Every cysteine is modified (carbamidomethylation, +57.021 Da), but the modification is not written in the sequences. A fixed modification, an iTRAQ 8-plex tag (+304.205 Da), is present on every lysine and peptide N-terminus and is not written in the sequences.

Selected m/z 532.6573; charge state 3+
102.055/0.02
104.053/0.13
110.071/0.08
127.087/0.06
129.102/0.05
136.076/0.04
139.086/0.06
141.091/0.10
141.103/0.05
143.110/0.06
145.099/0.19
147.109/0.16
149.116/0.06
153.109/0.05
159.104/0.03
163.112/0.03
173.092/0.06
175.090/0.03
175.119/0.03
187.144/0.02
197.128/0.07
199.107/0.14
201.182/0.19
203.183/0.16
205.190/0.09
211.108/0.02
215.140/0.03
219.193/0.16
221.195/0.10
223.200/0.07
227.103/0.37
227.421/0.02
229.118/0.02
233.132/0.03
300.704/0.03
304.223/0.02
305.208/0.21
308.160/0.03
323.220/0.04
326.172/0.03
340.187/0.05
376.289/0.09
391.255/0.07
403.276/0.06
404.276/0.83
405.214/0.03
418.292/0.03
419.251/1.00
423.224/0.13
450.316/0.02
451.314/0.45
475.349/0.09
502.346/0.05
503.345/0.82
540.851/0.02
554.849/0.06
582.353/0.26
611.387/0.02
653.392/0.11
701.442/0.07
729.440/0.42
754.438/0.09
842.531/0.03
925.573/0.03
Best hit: VVPEITAMK (0.99)
Elemental formula: C58[13C]14H126N16[15N]2O19S
Calculated monoisotopic mass: 1594.9578 Da
Error: -4.8 ppm
Intensity explained: 53%
Cleavages seen: 7 of 8
Peak identities: 102.055 [immonium E]; 104.053 [immonium M]; 173.092 [internal-TA]; 197.128 [internal-VP]; 199.107 [internal-PE-CO]; 227.103 [internal-PE]; 305.208 [whole tag]; 340.187 [internal-PEI]; 404.276 [b1]; 451.314 [y1]; 475.349 [a2]; 503.345 [b2]; 582.353 [y2]; 653.392 [y3]; 701.442 [a4]; 729.440 [b4]; 754.438 [y4]; 842.531 [b5]

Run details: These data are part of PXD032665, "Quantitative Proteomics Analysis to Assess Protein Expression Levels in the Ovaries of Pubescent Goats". Species sampled: Capra hircus. Experimental condition: strain: Anhui white goat; material: ovary; itraq mix: prepubertal and pubertal ovaries. Proteins were cut into peptides with trypsin. Acquisition instrument: Q Exactive HF.